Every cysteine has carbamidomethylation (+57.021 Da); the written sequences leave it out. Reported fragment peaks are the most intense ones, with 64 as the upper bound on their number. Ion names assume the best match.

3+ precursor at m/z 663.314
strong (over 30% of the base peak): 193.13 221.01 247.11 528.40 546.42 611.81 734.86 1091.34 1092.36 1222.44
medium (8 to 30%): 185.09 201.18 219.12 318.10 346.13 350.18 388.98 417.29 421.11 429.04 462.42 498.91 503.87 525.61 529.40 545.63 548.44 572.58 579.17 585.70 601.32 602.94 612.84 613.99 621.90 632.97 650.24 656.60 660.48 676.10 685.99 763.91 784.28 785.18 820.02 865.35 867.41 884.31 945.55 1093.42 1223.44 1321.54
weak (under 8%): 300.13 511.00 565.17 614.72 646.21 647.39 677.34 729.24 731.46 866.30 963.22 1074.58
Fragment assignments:
865.35,y7
1091.34,y9 +PE
1222.44,y10 +M
611.81,y10(2+)
1321.54,y11 +V
734.86,y12(2+) +F
784.28,y13(2+) +V
820.02,y14(2+) +A
884.31,y15(2+) +E
221.01,b2 +GY
350.18,b3 +E
421.11,b4 +A
193.13,a2
546.42,y9(2+) or y4
866.30,y7 13C
1092.36,y9 13C
1223.44,y10 13C
Sequences that fit:
1. GYEAVFVMPETMSNERK | 0.99
PTMs: none
Matched intensity: 51%
Cleavages seen: 8 of 16
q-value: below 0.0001
Neutral mass: 1986.920 Da

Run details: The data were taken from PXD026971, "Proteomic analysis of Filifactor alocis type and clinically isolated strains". Material from Filifactor alocis was analysed. Recorded for this sample: material: cells; medium: fastidious anaerobe agar; time: 3 days; extract: tryptic digest (PreOmics iST). enzyme=trypsin. Note that the data were acquired on Orbitrap Fusion with HCD fragmentation. Fragment masses are of low resolution, good to about 0.5 m/z.